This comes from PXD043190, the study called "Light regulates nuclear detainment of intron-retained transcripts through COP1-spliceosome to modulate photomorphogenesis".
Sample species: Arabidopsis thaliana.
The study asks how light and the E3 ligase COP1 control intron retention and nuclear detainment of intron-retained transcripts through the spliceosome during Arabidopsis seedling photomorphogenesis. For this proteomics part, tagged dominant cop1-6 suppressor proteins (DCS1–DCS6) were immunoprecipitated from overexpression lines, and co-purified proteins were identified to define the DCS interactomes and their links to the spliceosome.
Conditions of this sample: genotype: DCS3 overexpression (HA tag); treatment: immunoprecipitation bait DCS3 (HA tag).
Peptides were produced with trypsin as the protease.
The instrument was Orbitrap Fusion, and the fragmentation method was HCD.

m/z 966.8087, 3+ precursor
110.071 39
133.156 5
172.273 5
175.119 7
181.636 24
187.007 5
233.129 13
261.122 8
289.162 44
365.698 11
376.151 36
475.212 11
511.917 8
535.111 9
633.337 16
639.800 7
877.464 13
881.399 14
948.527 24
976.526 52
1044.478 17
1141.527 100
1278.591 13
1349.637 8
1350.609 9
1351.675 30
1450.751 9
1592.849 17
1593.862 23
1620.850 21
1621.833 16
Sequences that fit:
1) RAELYPFVPYDVVAHPYASGVYDNR | high, 99%
Mods: none; Formula: C135H192N34O38; Calculated mass: 2897.4137 Da; Matched intensity: 83%; Bond coverage: 12 of 24; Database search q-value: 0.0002; Precursor neutral mass: 2897.404 Da; Order not shown by the fragments: R1-Y5, P9-D11, Y17-D23
Matched peaks: 110.071 is imm H, 175.119 is y1+, 233.129 is YP-CO internal, 261.122 is YP internal, 289.162 is y2+, 365.698 is b6++, 376.151 is PYD internal, 633.337 is b5+, 639.800 is y11++, 877.464 is b7+, 948.527 is a8+, 976.526 is b8+, 1044.478 is y9+, 1141.527 is y10+, 1278.591 is y11+, 1349.637 is y12+, 1351.675 is b11+, 1450.751 is b12+, 1592.849 is a14+, 1593.862 is a14+ isotope, 1620.850 is b14+